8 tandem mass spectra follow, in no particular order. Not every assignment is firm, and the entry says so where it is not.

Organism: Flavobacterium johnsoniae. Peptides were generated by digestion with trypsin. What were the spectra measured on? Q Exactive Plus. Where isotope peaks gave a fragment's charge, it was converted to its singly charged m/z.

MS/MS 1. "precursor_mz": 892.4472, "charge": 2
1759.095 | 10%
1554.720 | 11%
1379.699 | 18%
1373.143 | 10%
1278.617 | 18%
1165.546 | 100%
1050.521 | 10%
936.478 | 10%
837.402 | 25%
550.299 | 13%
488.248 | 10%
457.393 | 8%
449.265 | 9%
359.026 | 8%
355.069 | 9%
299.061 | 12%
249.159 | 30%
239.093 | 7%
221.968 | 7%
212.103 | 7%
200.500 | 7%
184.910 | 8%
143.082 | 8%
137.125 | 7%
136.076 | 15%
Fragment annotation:
550.299 y(4)
837.402 y(7) +TAD
936.478 y(8) +V
1050.521 y(9) +N
1165.546 y(10) +N[Deamidated]
488.248 b(4)-H2O
249.159 a(2)
136.076 imm Y
Shortlist:
1. YIQTIN[Deamidated]NVTADDIFR - 0.95
Elemental formula: C79H122N20O27
Bonds covered: 5 of 14
Protein match: Peptidase subfamily M16B-like protein (Fjoh_1543, A5FJP3)
Protein's organism: Flavobacterium johnsoniae
Residues the ladder does not order: Y1-I5, T9-D11, D12-R15

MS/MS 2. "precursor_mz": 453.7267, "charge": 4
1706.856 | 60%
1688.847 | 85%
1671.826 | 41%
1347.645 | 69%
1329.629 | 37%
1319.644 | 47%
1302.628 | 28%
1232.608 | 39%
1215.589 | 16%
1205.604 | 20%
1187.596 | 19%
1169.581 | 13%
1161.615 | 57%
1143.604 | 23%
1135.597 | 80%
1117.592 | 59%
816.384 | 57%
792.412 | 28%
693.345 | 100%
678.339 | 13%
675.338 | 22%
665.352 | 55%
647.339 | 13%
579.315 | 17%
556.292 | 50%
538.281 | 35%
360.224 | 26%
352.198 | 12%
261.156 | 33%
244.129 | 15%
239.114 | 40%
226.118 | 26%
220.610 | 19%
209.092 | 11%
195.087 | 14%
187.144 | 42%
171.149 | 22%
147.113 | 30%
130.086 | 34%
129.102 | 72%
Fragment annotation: no assignments
Shortlist: unknown

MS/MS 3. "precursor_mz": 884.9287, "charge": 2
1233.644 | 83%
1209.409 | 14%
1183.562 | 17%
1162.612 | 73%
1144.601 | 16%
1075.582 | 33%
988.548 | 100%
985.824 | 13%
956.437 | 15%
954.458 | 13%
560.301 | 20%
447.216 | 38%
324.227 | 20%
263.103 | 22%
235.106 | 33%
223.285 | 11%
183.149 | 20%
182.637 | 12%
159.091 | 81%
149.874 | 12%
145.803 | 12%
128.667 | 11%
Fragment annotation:
447.216 y(4)
560.301 y(5) +L
988.548 y(9)
1075.582 y(10) +S
1162.612 y(11) +S
1233.644 y(12) +A
263.103 b(2) +DF
1144.601 y(11)-H2O
235.106 a(2)
159.091 imm W
Shortlist:
1. DFSWASSPAFILD[Carbamidomethyl]GAK - 0.35

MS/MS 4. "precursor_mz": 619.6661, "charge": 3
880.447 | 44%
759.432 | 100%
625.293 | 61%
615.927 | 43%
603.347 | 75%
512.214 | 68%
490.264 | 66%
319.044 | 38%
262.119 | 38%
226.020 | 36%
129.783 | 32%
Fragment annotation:
490.264 y(5)
603.347 y(6) +L
759.432 y(8) +GV
512.214 b(5)
625.293 b(6) +L
262.119 internal FN
Shortlist:
1. PNNADLVFNLGVLSANAK - 0.90
Elemental formula: C82H133N23O26
Bonds covered: 5 of 17
Protein match: Uncharacterized protein (BKM63_13890, A0A1J7CJ64)
Protein's organism: Flavobacterium johnsoniae
Residues the ladder does not order: P1-D5, V7-L10, G11-V12, S14-K18

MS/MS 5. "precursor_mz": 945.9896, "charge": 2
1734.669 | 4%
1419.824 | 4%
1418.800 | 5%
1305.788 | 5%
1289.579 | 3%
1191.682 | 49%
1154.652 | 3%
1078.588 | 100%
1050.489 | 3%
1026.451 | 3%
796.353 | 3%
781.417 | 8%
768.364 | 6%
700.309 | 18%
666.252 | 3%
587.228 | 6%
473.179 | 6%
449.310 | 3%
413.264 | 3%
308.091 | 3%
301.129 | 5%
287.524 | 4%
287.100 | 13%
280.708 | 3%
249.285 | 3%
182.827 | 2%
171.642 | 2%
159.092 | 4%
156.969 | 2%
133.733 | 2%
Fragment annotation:
781.417 y(7)
1078.588 y(10) +PSL
1191.682 y(11) +L
1418.800 y(13) +NI
287.100 b(2) +[Carbamidomethyl]-DN
473.179 b(3) +W
587.228 b(4) +N
700.309 b(5) +I
796.353 b(6)-NH3
301.129 internal NW
159.092 imm W
Shortlist:
1. [Carbamidomethyl]-DNWNILPSLSYIGVSR - 0.25
2. D[Carbamidomethyl]NWNILPSLSYIGVSR - 0.15
The peaks do not settle the modification site.

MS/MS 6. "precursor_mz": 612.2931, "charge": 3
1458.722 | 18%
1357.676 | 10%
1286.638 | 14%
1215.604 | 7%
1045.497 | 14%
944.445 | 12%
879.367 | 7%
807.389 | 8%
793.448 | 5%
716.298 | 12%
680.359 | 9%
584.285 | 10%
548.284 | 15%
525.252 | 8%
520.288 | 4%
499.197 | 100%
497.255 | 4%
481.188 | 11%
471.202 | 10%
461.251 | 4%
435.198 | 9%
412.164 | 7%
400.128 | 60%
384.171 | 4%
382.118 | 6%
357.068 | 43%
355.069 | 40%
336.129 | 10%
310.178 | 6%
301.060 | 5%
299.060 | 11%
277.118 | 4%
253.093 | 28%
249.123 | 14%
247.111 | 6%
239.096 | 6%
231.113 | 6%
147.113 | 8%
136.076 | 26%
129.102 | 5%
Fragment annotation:
147.113 y(1) +K
680.359 y(6)
793.448 y(7) +L
716.298 b(6)
879.367 b(7) +Y
129.102 y(1)-H2O
136.076 imm Y
Shortlist:
1. [Carbamidomethyl]-HSFTADYYLYDIAAK - 0.30
2. HSFTAD[Carbamidomethyl]YYLYDIAAK - 0.05
The peaks do not settle the modification site.

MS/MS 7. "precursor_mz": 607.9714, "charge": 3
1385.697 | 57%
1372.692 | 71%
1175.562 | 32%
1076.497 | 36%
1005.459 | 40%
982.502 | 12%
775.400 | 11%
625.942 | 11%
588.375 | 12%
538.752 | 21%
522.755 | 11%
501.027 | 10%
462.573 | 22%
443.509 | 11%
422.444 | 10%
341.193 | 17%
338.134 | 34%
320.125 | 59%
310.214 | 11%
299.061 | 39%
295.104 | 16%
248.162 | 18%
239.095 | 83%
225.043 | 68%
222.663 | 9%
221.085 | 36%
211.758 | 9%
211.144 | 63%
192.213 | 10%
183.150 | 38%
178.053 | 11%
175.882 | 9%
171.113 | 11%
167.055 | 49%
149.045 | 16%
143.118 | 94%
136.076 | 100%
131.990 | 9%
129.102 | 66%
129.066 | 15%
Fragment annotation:
775.400 y(7)
1005.459 y(9) +N[Deamidated]D
1076.497 y(10) +A
538.752 y(10)^2
1175.562 y(11) +V
1385.697 y(13) +PL
338.134 b(3) +SSY
320.125 b(3)-H2O
310.214 internal VPL
136.076 imm Y
Shortlist:
1. SSYVPLVAN[Deamidated]DSAENKAR - 0.65
2. SSYVPLVANDSAEN[Deamidated]KAR - 0.20
The peaks do not settle the modification site.
Protein match: Chemotaxis protein MotB (SAMN05444388_11065, A0A1M5SNU0)
Protein's organism: Flavobacterium johnsoniae

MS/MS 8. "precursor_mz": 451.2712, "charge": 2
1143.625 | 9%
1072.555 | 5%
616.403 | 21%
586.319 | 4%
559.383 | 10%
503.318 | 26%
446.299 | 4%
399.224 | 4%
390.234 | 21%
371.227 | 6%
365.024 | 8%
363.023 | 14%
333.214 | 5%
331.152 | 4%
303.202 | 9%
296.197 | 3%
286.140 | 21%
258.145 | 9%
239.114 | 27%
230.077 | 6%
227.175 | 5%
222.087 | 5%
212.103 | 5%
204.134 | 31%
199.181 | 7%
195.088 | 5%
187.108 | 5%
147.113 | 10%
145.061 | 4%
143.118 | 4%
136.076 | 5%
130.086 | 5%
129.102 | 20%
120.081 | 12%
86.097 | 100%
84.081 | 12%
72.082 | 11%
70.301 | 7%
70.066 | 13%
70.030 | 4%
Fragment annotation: no assignments
Shortlist: not identified